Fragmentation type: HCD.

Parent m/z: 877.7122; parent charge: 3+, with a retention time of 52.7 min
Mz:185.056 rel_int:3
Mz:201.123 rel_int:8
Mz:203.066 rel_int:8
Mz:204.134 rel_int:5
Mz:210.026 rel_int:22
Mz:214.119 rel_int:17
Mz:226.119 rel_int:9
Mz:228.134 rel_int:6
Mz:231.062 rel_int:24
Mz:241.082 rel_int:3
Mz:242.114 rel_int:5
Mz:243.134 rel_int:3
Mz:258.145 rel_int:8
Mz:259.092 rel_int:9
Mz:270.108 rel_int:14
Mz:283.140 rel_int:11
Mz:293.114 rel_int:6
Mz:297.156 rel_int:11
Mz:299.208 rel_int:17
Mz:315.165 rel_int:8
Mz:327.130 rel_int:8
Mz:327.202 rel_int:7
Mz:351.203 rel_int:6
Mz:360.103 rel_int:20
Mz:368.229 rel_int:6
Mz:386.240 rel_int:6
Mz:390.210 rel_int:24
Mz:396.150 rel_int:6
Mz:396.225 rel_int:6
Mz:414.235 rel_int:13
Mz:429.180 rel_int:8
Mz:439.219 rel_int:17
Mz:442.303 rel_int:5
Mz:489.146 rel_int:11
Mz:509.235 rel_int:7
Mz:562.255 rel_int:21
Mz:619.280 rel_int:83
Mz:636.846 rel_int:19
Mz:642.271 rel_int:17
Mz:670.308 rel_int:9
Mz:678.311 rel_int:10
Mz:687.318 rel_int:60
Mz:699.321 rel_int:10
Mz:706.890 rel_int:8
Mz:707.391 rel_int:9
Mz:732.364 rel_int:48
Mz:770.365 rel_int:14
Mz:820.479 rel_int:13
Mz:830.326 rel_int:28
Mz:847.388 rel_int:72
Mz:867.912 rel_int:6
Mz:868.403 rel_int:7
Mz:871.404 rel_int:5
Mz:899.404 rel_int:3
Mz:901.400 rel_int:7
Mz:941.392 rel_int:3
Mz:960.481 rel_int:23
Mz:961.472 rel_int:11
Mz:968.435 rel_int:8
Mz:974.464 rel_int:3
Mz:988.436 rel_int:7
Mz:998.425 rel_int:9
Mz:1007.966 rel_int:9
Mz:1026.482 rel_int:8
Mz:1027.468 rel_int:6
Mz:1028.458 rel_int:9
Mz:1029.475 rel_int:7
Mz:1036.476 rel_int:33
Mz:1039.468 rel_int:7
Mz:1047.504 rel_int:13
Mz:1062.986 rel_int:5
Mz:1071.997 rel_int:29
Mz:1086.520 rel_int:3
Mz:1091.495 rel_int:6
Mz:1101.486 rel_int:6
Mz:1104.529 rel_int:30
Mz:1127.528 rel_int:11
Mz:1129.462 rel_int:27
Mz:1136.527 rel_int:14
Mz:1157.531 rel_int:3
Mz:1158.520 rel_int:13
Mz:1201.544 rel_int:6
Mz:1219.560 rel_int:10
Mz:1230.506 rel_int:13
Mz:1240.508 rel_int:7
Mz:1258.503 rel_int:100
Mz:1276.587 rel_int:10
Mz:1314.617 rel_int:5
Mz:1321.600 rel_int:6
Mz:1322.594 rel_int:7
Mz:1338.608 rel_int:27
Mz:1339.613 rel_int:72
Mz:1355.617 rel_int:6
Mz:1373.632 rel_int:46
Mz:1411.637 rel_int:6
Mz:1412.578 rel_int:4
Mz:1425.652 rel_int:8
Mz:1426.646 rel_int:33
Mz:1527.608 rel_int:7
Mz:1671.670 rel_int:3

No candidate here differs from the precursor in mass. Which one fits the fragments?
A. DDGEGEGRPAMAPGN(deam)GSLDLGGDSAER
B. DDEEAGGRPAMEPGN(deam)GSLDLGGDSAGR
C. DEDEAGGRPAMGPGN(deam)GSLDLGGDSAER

B, peptide DDEEAGGRPAMEPGN(deam)GSLDLGGDSAGR. Per candidate, the matched b and y ions number 2 for A, 27 for B and 11 for C.

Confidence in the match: confident, 99%
Peak annotations: 201.123 internal SL | 203.066 a2 | 228.134 internal LGG | 231.062 b2 | 241.082 internal EE-18 | 258.145 internal GSL | 259.092 internal EE | 270.108 internal PGN(deam) | 327.130 internal PGN(deam)G | 360.103 b3 | 390.210 y4 | 429.180 internal PAME | 489.146 b4 | 562.255 y6 | 619.280 y7 | 678.311 y15-18^2 | 687.318 y15^2 | 732.364 y8 | 830.326 b8 | 847.388 y9 | 901.400 y19^2 | 941.392 b19-18^2 | 960.481 y10 | 998.425 b10 | 1007.966 y21^2 | 1027.468 y22-18^2 | 1036.476 y22^2 | 1047.504 y11 | 1062.986 y23-18^2 | 1071.997 y23^2 | 1086.520 y12-18 | 1104.529 y12 | 1129.462 b11 | 1136.527 y24^2 | 1201.544 y13-18 | 1219.560 y13 | 1230.506 a12 | 1240.508 b12-18 | 1258.503 b12 | 1276.587 y14 | 1355.617 y15-18 | 1373.632 y15 | 1412.578 b14 | 1527.608 b15 | 1671.670 b17